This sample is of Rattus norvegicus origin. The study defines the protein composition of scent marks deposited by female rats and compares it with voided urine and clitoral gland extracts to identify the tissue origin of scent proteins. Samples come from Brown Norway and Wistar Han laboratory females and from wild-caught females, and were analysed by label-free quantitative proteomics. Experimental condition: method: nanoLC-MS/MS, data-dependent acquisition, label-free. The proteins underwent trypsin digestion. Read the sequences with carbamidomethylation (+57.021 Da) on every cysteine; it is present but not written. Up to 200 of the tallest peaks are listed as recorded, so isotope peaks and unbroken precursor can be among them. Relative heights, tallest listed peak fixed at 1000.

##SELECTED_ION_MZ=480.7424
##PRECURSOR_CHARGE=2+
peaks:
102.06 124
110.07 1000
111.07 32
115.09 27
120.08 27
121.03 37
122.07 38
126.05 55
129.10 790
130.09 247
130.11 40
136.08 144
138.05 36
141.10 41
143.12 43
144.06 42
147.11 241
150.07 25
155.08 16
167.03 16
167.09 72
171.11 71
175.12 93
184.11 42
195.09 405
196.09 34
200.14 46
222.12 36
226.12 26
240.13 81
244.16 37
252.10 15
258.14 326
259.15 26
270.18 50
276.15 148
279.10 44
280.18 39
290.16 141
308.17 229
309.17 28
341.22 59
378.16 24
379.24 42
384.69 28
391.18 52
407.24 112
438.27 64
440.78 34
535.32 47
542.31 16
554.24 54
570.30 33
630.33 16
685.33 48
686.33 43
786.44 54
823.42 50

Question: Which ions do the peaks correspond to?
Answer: imm. E at 102.06, imm. H at 110.07, imm. H M+1 at 111.07, y1-H2O at 129.10, y1-NH3 at 130.09, y1-H2O M+1 at 130.11, imm. Y at 136.08, internal GI-CO at 143.12, y1 at 147.11, a2 at 167.09, internal GI at 171.11, b2 at 195.09, b2 M+1 at 196.09, y2-H2O at 258.14, y2-H2O M+1 at 259.15, internal GIV at 270.18, y2 at 276.15, internal YD at 279.10, a3 at 280.18, b3-H2O at 290.16, b3 at 308.17, b3 M+1 at 309.17, internal VYD at 378.16, a4 at 379.24, y3 at 391.18, b4 at 407.24, a5 at 542.31, y4 at 554.24, b5 at 570.30, b6 at 685.33, b6 M+1 at 686.33, y7 at 823.42

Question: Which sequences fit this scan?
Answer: HGIVYDEK - secure

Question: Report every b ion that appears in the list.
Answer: b2, b3, b4, b5 and b6.

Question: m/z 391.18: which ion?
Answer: The peak at m/z 391.18 is y3: the last 3 residues (DEK), charge 1+.

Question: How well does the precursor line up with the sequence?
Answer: Compared with the calculated m/z (480.7429), the error amounts to -1.0 ppm.